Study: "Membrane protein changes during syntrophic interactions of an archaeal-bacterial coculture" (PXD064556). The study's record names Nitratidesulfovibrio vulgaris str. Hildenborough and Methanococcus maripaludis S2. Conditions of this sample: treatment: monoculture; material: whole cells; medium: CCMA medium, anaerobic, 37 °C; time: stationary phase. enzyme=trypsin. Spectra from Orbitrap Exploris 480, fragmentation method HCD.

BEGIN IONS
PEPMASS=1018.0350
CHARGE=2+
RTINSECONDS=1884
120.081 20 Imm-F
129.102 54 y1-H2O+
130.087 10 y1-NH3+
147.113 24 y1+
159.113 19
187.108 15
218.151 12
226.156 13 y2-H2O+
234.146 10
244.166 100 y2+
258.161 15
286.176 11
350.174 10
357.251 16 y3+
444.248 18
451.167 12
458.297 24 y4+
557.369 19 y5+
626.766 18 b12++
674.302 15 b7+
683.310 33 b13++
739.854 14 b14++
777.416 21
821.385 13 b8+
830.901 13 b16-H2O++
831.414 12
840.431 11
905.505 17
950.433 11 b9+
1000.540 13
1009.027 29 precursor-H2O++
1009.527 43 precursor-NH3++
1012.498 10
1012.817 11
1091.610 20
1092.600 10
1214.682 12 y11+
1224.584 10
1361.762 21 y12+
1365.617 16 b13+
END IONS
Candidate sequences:
* EGNSSAKFENGMLIVTLPK (prob. 0.99)
Modified residues: none | Elemental formula: C89H147N23O29S | Mass error: +4.8 ppm | Share of listed intensity explained: 67% | Bond coverage: 10 of 18 | Protein's organism: Methanococcus maripaludis | Neutral mass: 2034.055 Da | Stretches of unproven order: E1-K7, N10-M12